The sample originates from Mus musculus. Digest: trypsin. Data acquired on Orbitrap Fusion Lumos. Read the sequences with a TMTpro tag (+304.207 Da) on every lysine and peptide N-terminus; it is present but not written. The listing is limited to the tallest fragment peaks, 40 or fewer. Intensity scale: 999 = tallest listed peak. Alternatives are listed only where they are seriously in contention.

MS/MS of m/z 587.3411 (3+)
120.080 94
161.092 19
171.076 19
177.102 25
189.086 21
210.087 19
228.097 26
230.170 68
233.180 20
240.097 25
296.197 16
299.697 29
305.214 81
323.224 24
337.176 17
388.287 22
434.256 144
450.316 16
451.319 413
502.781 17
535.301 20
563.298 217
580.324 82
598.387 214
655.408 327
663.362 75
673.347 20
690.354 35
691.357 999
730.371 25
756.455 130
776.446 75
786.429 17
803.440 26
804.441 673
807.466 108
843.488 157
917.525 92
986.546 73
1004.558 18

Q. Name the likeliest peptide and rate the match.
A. EEQLLSTGFK
Reliability: 99%

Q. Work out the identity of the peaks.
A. 120.080: immonium F; 161.092: internal ST-28; 171.076: internal ST-18; 189.086: internal ST; 299.697: y(2)^2; 305.214: tag ion; 434.256: b(1); 451.319: y(1); 535.301: a(2); 563.298: b(2); 598.387: y(2); 655.408: y(3); 663.362: a(3); 673.347: b(3)-18; 691.357: b(3); 756.455: y(4); 776.446: a(4); 786.429: b(4)-18; 804.441: b(4); 843.488: y(5); 917.525: b(5); 986.546: b(6)-18; 1004.558: b(6)

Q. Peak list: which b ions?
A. b1, b2, b3, b4, b5 and b6.